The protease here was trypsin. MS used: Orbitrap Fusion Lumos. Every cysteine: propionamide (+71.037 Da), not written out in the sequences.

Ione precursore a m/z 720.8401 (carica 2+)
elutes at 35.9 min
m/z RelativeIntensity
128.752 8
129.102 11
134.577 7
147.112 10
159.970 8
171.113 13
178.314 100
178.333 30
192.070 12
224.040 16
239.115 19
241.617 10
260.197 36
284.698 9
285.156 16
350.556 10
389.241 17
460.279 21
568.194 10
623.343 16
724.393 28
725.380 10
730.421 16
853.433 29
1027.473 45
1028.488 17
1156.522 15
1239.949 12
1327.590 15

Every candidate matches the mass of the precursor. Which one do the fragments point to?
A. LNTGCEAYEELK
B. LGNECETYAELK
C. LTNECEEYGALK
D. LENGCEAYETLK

Result: B, LGNECETYAELK. Matching the b and y ions to the spectrum gives 4 for A, 12 for B, 3 for C and 6 for D.

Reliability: 99%
Ions assigned:
1027.473  y(8)
260.197  y(2)
853.433  y(7)
724.393  y(6)
460.279  y(4)
389.241  y(3)
623.343  y(5)
285.156  b(3)
1156.522  y(9)
1327.590  y(11)
171.113  b(2)
129.102  y(1)-H2O
147.112  y(1)